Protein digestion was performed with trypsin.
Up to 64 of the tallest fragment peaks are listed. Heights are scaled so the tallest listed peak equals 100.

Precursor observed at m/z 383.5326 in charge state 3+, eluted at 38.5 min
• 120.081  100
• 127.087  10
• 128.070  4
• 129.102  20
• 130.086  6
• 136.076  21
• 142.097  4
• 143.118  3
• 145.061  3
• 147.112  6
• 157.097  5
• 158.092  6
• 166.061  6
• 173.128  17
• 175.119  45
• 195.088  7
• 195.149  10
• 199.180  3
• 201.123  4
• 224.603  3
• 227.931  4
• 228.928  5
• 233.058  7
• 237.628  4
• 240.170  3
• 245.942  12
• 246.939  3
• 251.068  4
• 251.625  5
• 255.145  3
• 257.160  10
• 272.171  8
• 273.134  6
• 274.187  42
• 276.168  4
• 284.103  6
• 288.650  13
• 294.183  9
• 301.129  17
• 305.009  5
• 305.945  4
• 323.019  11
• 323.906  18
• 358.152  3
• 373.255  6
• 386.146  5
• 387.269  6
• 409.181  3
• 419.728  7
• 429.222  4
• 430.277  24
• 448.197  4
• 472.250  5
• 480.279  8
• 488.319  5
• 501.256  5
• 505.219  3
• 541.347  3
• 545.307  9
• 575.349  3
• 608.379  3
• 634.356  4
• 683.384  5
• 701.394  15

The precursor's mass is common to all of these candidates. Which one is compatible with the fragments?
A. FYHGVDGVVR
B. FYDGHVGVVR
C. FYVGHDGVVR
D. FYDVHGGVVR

A (FYHGVDGVVR). b and y ions matched: 11 for A, 6 for B, 7 for C and 6 for D.

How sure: high
Peak labels:
- 175.119: y1 +R
- 274.187: y2 +V
- 373.255: y3 +V
- 430.277: y4 +G
- 545.307: y5 +D
- 701.394: y7 +GV
- 419.728: y8++ +H
- 501.256: y9++ +Y
- 448.197: b3 +FYH
- 224.603: b3++
- 505.219: b4 +G
- 158.092: y1-NH3
- 257.160: y2-NH3
- 683.384: y7-H2O
- 129.102: GV-CO internal
- 157.097: GV internal
- 195.088: HG internal
- 273.134: YH-CO internal
- 301.129: YH internal
- 358.152: YHG internal
- 409.181: HGVD internal
- 120.081: Imm-F
- 136.076: Imm-Y